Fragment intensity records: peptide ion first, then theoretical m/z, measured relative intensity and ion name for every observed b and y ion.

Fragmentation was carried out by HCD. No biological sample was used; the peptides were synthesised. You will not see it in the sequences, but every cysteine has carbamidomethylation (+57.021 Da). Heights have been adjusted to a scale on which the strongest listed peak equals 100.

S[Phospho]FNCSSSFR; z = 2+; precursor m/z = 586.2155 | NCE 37
```text
1. m/z 1004.425, i 4.0, id y8
2. m/z 857.357, i 37.0, id y7
3. m/z 743.314, i 100.0, id y6
4. m/z 583.283, i 56.0, id y5
5. m/z 496.251, i 37.0, id y4
6. m/z 409.219, i 15.0, id y3
7. m/z 322.187, i 10.0, id y2
8. m/z 175.119, i 38.0, id y1
```

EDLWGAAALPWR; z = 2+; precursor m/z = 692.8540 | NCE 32
```text
1. m/z 1140.631, i 2.0, id y10
2. m/z 1027.547, i 39.0, id y9
3. m/z 841.468, i 100.0, id y8
4. m/z 814.373, i 2.0, id b8
5. m/z 784.446, i 22.0, id y7
6. m/z 743.336, i 1.0, id b7
7. m/z 713.409, i 37.0, id y6
8. m/z 672.299, i 1.0, id b6
9. m/z 642.372, i 28.0, id y5
10. m/z 601.262, i 6.0, id b5
11. m/z 571.335, i 18.0, id y4
12. m/z 544.240, i 4.0, id b4
13. m/z 458.251, i 39.0, id y3
14. m/z 361.198, i 1.0, id y2
15. m/z 358.161, i 13.0, id b3
16. m/z 245.077, i 32.0, id b2
17. m/z 175.119, i 11.0, id y1
```

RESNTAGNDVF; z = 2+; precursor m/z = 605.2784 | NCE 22
```text
1. m/z 1044.470, i 33.0, id b10
2. m/z 945.402, i 100.0, id b9
3. m/z 830.375, i 8.0, id b8
4. m/z 716.332, i 7.0, id b7
5. m/z 659.311, i 32.0, id b6
6. m/z 622.283, i 2.0, id y6
7. m/z 588.274, i 13.0, id b5
8. m/z 551.246, i 2.0, id y5
9. m/z 522.739, i 36.0, id b10²⁺
10. m/z 487.226, i 5.0, id b4
11. m/z 473.205, i 91.0, id b9²⁺
12. m/z 415.691, i 5.0, id b8²⁺
13. m/z 330.159, i 3.0, id b6²⁺
14. m/z 286.151, i 1.0, id b2
15. m/z 265.155, i 10.0, id y2
16. m/z 166.086, i 23.0, id y1
```

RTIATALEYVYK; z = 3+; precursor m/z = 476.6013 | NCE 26
```text
1. m/z 1019.552, i 3.0, id b9
2. m/z 986.519, i 6.0, id y8
3. m/z 885.472, i 22.0, id y7
4. m/z 856.489, i 10.0, id b8
5. m/z 814.435, i 56.0, id y6
6. m/z 727.446, i 20.0, id b7
7. m/z 701.350, i 87.0, id y5
8. m/z 614.362, i 100.0, id b6
9. m/z 572.308, i 44.0, id y4
10. m/z 543.325, i 36.0, id b5
11. m/z 442.277, i 41.0, id b4
12. m/z 428.748, i 2.0, id b8²⁺
13. m/z 409.245, i 13.0, id y3
14. m/z 407.721, i 14.0, id y6²⁺
15. m/z 371.240, i 16.0, id b3
16. m/z 310.176, i 31.0, id y2
17. m/z 307.685, i 4.0, id b6²⁺
18. m/z 286.658, i 3.0, id y4²⁺
19. m/z 272.166, i 3.0, id b5²⁺
20. m/z 258.156, i 1.0, id b2
21. m/z 147.113, i 9.0, id y1
```

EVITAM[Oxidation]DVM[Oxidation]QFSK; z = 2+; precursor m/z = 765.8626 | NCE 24
```text
1. m/z 1302.607, i 18.9, id y11
2. m/z 1297.580, i 2.7, id b11
3. m/z 1189.523, i 100.0, id y10
4. m/z 1150.512, i 5.4, id b10
5. m/z 1088.475, i 58.1, id y9
6. m/z 1022.453, i 2.7, id b9
7. m/z 1017.438, i 63.5, id y8
8. m/z 875.418, i 4.1, id b8
9. m/z 870.403, i 37.8, id y7
10. m/z 776.349, i 1.4, id b7
11. m/z 755.376, i 9.5, id y6
12. m/z 661.323, i 5.4, id b6
13. m/z 656.307, i 28.4, id y5
14. m/z 651.807, i 97.3, id y11²⁺
15. m/z 595.265, i 51.4, id y10²⁺
16. m/z 544.741, i 16.2, id y9²⁺
17. m/z 514.287, i 6.8, id b5
18. m/z 509.272, i 10.8, id y4
19. m/z 509.223, i 6.8, id y8²⁺
20. m/z 443.250, i 13.5, id b4
21. m/z 381.213, i 18.9, id y3
22. m/z 342.202, i 29.7, id b3
23. m/z 234.145, i 25.7, id y2
24. m/z 229.118, i 70.3, id b2
25. m/z 147.113, i 9.5, id y1
```

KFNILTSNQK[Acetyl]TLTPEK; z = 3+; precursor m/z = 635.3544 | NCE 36
```text
1. m/z 1046.563, i 10.0, id b9
2. m/z 986.552, i 2.0, id y8
3. m/z 918.504, i 4.0, id b8
4. m/z 858.493, i 14.0, id y7
5. m/z 804.461, i 5.0, id b7
6. m/z 717.429, i 6.0, id b6
7. m/z 688.388, i 36.0, id y6
8. m/z 616.382, i 15.0, id b5
9. m/z 587.340, i 10.0, id y5
10. m/z 503.298, i 22.0, id b4
11. m/z 474.256, i 32.0, id y4
12. m/z 429.750, i 1.0, id y7²⁺
13. m/z 390.214, i 7.0, id b3
14. m/z 373.208, i 100.0, id y3
15. m/z 359.218, i 2.0, id b6²⁺
16. m/z 276.155, i 10.0, id y2
17. m/z 147.113, i 16.0, id y1
```

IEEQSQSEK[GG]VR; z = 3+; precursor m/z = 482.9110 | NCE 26
```text
1. m/z 1075.549, i 3.0, id y8
2. m/z 947.490, i 34.0, id y7
3. m/z 860.458, i 13.0, id y6
4. m/z 802.358, i 2.0, id b7
5. m/z 732.400, i 100.0, id y5
6. m/z 715.326, i 3.0, id b6
7. m/z 667.321, i 92.0, id y10²⁺
8. m/z 645.368, i 33.0, id y4
9. m/z 602.799, i 62.0, id y9²⁺
10. m/z 587.267, i 11.0, id b5
11. m/z 538.278, i 15.0, id y8²⁺
12. m/z 516.325, i 38.0, id y3
13. m/z 500.235, i 13.0, id b4
14. m/z 474.249, i 14.0, id y7²⁺
15. m/z 430.733, i 4.0, id y6²⁺
16. m/z 372.177, i 7.0, id b3
17. m/z 366.704, i 13.0, id y5²⁺
18. m/z 323.188, i 2.0, id y4²⁺
19. m/z 274.187, i 20.0, id y2
20. m/z 258.666, i 3.0, id y3²⁺
21. m/z 243.134, i 62.0, id b2
22. m/z 175.119, i 18.0, id y1
```

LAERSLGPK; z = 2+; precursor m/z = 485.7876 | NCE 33
```text
1. m/z 857.484, i 42.0, id y8
2. m/z 824.462, i 1.0, id b8
3. m/z 786.447, i 26.0, id y7
4. m/z 727.410, i 100.0, id b7
5. m/z 670.388, i 20.0, id b6
6. m/z 657.404, i 8.0, id y6
7. m/z 557.304, i 12.0, id b5
8. m/z 501.303, i 5.0, id y5
9. m/z 470.272, i 7.0, id b4
10. m/z 429.246, i 24.0, id y8²⁺
11. m/z 414.271, i 3.0, id y4
12. m/z 393.727, i 4.0, id y7²⁺
13. m/z 364.208, i 1.0, id b7²⁺
14. m/z 329.206, i 6.0, id y6²⁺
15. m/z 314.171, i 1.0, id b3
16. m/z 301.187, i 25.0, id y3
17. m/z 244.166, i 33.0, id y2
18. m/z 185.128, i 12.0, id b2
19. m/z 147.113, i 16.0, id y1
```

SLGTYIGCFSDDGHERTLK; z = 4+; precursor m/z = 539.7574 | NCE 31
```text
1. m/z 1157.555, i 5.0, id y10
2. m/z 1070.522, i 2.0, id y9
3. m/z 955.496, i 6.0, id y8
4. m/z 899.415, i 9.0, id y15²⁺
5. m/z 840.469, i 11.0, id y7
6. m/z 817.883, i 19.0, id y14²⁺
7. m/z 783.447, i 3.0, id y6
8. m/z 761.341, i 100.0, id y13²⁺
9. m/z 732.830, i 24.0, id y12²⁺
10. m/z 692.361, i 5.0, id b7
11. m/z 652.815, i 74.0, id y11²⁺
12. m/z 646.388, i 6.0, id y5
13. m/z 635.340, i 8.0, id b6
14. m/z 579.281, i 52.0, id y10²⁺
15. m/z 535.765, i 12.0, id y9²⁺
16. m/z 522.256, i 17.0, id b5
17. m/z 488.889, i 4.0, id y12³⁺
18. m/z 478.251, i 13.0, id y8²⁺
19. m/z 435.546, i 4.0, id y11³⁺
20. m/z 420.738, i 12.0, id y7²⁺
21. m/z 361.245, i 2.0, id y3
22. m/z 359.193, i 6.0, id b4
23. m/z 319.170, i 4.0, id y8³⁺
24. m/z 260.197, i 3.0, id y2
25. m/z 258.145, i 7.0, id b3
26. m/z 201.123, i 29.0, id b2
27. m/z 147.113, i 21.0, id y1
```

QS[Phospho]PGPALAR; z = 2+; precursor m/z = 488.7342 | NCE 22
```text
1. m/z 848.403, i 4.0, id y8
2. m/z 681.404, i 100.0, id y7
3. m/z 618.228, i 3.0, id b6
4. m/z 584.352, i 17.0, id y6
5. m/z 527.330, i 49.0, id y5
6. m/z 450.138, i 4.0, id b4
7. m/z 430.277, i 8.0, id y4
8. m/z 424.705, i 3.0, id y8²⁺
9. m/z 359.240, i 33.0, id y3
10. m/z 341.206, i 80.0, id y7²⁺
11. m/z 296.064, i 58.0, id b2
12. m/z 264.169, i 10.0, id y5²⁺
13. m/z 246.156, i 61.0, id y2
14. m/z 175.119, i 15.0, id y1
```

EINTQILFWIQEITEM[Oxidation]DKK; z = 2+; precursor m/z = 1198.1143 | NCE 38
```text
1. m/z 1583.777, i 23.5, id y12
2. m/z 1436.709, i 51.0, id y11
3. m/z 1250.630, i 51.0, id y10
4. m/z 1137.546, i 17.7, id y9
5. m/z 1009.487, i 19.6, id y8
6. m/z 880.444, i 52.9, id y7
7. m/z 767.360, i 78.4, id y6
8. m/z 699.367, i 68.6, id b6
9. m/z 666.313, i 21.6, id y5
10. m/z 586.283, i 100.0, id b5
11. m/z 569.276, i 43.1, id y9²⁺
12. m/z 537.270, i 64.7, id y4
13. m/z 458.225, i 64.7, id b4
14. m/z 357.177, i 86.3, id b3
15. m/z 275.208, i 74.5, id y2
16. m/z 243.134, i 45.1, id b2
17. m/z 147.113, i 13.7, id y1
```

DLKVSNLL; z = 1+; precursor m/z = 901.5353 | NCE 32
```text
1. m/z 786.508, i 6.0, id y7
2. m/z 770.441, i 24.0, id b7
3. m/z 673.424, i 13.0, id y6
4. m/z 657.357, i 13.0, id b6
5. m/z 543.314, i 32.0, id b5
6. m/z 456.282, i 100.0, id b4
7. m/z 446.261, i 4.0, id y4
8. m/z 357.213, i 25.0, id b3
9. m/z 245.186, i 3.0, id y2
10. m/z 229.118, i 7.0, id b2
```

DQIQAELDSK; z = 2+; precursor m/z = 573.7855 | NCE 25
```text
1. m/z 903.478, i 55.0, id y8
2. m/z 798.399, i 1.0, id b7
3. m/z 790.394, i 56.0, id y7
4. m/z 685.315, i 3.0, id b6
5. m/z 662.336, i 39.0, id y6
6. m/z 591.298, i 12.0, id y5
7. m/z 556.273, i 14.0, id b5
8. m/z 516.272, i 1.0, id y9²⁺
9. m/z 485.235, i 5.0, id b4
10. m/z 462.256, i 8.0, id y4
11. m/z 452.243, i 10.0, id y8²⁺
12. m/z 395.701, i 1.0, id y7²⁺
13. m/z 357.177, i 21.0, id b3
14. m/z 349.172, i 8.0, id y3
15. m/z 244.093, i 100.0, id b2
16. m/z 234.145, i 9.0, id y2
17. m/z 147.113, i 2.0, id y1
```

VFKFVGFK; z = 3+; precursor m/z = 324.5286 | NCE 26
```text
1. m/z 725.434, i 26.0, id y6
2. m/z 597.340, i 100.0, id y5
3. m/z 522.307, i 6.0, id b4
4. m/z 450.271, i 23.0, id y4
5. m/z 436.755, i 31.0, id y7²⁺
6. m/z 375.239, i 2.0, id b3
7. m/z 363.221, i 18.0, id y6²⁺
8. m/z 351.203, i 48.0, id y3
9. m/z 294.181, i 11.0, id y2
10. m/z 247.144, i 6.0, id b2
11. m/z 147.113, i 23.0, id y1
```